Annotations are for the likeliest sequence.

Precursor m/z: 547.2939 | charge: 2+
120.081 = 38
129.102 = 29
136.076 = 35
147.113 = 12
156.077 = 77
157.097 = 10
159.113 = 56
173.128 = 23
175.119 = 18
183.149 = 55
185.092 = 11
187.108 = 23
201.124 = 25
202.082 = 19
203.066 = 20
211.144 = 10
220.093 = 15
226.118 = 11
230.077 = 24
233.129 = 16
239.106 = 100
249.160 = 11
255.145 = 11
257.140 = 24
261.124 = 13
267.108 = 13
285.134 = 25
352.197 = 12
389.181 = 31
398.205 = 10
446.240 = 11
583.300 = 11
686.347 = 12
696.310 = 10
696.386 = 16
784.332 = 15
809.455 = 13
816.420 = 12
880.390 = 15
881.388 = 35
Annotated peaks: immonium F = 120.081 | y1+ = 156.077 | a2+ = 257.140 | y2-H2O+ = 267.108 | b2+ = 285.134 | y3+ = 398.205 | int. FGLQ = 446.240 | b5+ = 583.300 | b6+ = 696.386 | b7+ = 809.455
Suggested sequence: HFGLQILEH
Assignment confidence: 0.99
Runners-up: none
Mods: none
Source protein: Exportin-5 (XPO5, Q9HAV4)
Protein positions: 65-73
Species: Homo sapiens
Peptide ends: one end was not made by the enzyme
Stretches of unproven order: H1-F2, G3-Q5

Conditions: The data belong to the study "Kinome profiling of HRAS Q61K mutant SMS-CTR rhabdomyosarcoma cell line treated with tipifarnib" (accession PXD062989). Organism(s): Homo sapiens. The sample: strain: SMS-CTR; material: rhabdomyosarcoma cell line; genotype: HRAS Q61K mutant; extract: multiplexed kinase inhibitor bead enrichment. Proteins were proteolysed with trypsin. Note that the data were acquired on Q Exactive HF with HCD fragmentation.